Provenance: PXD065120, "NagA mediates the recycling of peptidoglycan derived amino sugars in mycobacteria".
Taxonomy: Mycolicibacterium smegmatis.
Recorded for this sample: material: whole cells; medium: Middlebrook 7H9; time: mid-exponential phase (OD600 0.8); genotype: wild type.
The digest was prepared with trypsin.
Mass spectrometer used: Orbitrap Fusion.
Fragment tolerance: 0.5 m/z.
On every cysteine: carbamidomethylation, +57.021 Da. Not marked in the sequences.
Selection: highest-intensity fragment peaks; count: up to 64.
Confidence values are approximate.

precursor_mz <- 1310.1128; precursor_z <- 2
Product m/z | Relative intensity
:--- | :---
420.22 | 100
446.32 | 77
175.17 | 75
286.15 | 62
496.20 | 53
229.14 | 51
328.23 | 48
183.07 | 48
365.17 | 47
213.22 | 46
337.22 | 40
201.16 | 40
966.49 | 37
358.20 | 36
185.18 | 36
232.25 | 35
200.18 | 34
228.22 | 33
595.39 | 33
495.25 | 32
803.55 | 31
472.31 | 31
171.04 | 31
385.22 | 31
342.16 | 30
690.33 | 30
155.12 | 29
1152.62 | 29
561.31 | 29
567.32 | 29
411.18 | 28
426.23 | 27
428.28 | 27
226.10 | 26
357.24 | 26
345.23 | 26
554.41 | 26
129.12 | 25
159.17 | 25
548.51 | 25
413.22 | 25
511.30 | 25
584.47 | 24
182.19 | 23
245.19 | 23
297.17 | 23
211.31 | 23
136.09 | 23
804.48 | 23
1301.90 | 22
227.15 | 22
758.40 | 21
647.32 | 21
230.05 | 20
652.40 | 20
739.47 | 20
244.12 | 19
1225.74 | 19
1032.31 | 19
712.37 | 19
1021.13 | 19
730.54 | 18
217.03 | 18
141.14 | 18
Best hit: QVGPMVGSFDAGYGTWYLEDTIGR
ID confidence: 90%
Alternatives: -
PTMs: none
Elemental formula: C118H171N29O37S
Precursor mass error: -0.0 ppm
Explained intensity: 38%
Cleavages seen: 10 of 23
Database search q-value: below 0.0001
Protein: 1,4-Dihydroxy-2-naphthoate synthase (MSMEI_4015, I7FP41)
Position in protein: 128-151
Species: Mycolicibacterium smegmatis
Measured neutral mass: 2618.211 Da
Peak assignments: 446.32 -> y4, 175.17 -> y1, 496.20 -> b5-NH3, 365.17 -> b4-NH3, 966.49 -> y8, 232.25 -> y2, 200.18 -> a2, 228.22 -> b2, 595.39 -> b6-NH3, 495.25 -> b5-H2O, 803.55 -> y7, 690.33 -> y6, 1152.62 -> y9, 561.31 -> y5, 428.28 -> y4-H2O, 345.23 -> y3, 159.17 -> imm(W), 584.47 -> a6, 211.31 -> b2-NH3, 136.09 -> imm(Y), 652.40 -> b7-NH3, 739.47 -> b8-NH3